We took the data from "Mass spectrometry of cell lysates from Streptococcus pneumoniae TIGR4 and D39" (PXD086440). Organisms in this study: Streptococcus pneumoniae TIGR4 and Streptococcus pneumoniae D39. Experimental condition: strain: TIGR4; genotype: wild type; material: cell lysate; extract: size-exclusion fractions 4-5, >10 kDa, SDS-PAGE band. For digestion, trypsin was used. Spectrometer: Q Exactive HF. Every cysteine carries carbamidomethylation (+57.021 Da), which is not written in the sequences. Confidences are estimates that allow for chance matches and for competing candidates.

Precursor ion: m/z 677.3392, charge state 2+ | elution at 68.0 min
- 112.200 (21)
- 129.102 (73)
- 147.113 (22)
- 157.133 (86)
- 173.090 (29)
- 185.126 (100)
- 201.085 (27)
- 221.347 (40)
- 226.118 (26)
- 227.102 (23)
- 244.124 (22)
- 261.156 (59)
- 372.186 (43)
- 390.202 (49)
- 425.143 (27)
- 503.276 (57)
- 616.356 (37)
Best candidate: IAEM(ox)NYLLENK (prob. 99%)
Formula: C59H96N14O20S
Calculated mass: 1352.6646 Da
Error: -0.6 ppm
Bonds covered: 6 of 10
Protein match: Aminopeptidase PepS (pepS, A0A0H2ZQA9)
Organism: Streptococcus pneumoniae
Neutral mass: 1352.664 Da
Residues the ladder does not order: I1-A2, E3-Y6
Fragment ions: 147.113 y1+, 261.156 y2+, 390.202 y3+, 503.276 y4+, 616.356 y5+, 185.126 b2+, 129.102 y1-H2O+, 372.186 y3-H2O+, 157.133 a2+, 173.090 internal-AE-CO, 201.085 internal-AE, 425.143 internal-M(ox)NY